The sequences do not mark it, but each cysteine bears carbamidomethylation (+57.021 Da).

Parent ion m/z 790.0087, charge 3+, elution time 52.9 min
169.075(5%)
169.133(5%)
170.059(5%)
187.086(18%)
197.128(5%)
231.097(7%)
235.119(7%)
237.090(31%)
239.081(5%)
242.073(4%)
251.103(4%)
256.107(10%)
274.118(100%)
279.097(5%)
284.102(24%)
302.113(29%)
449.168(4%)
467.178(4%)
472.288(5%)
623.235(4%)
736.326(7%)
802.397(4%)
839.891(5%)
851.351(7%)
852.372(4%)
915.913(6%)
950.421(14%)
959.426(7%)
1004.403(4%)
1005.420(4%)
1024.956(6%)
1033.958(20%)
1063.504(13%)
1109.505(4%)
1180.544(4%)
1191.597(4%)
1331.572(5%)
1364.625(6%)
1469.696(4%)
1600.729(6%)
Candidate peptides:
  DWGDDTPHLDVLKDYMTESM | 90%
Modified residues: none
Error: +0.3 ppm
Intensity explained: 63%
Backbone bonds with an ion: 6 of 19
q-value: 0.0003
Precursor neutral mass: 2367.004 Da
Order not fixed by the main ion series: D1-W2, G3-T6, P7-L9, D10-L12, K13-M16, T17-E18, S19-M20
Explained peaks: 274.118 a2, 237.090 y2, 302.113 b2, 284.102 b2-H2O, 1033.958 y18 2+, 231.097 int. TE, 235.119 int. PH, 1024.956 y18-H2O 2+, 1364.625 b12, 839.891 y14 2+, 1331.572 y11, 279.097 int. DY, 449.168 y4-H2O, 467.178 y4, 1004.403 y8, 251.103 int. DY-CO

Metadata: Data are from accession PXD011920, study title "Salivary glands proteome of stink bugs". Recorded for this sample: material: salivary glands (mature females); extract: soluble protein, trypsin digest. Digestion was done with trypsin. Mass spectrometer: Q Exactive Plus.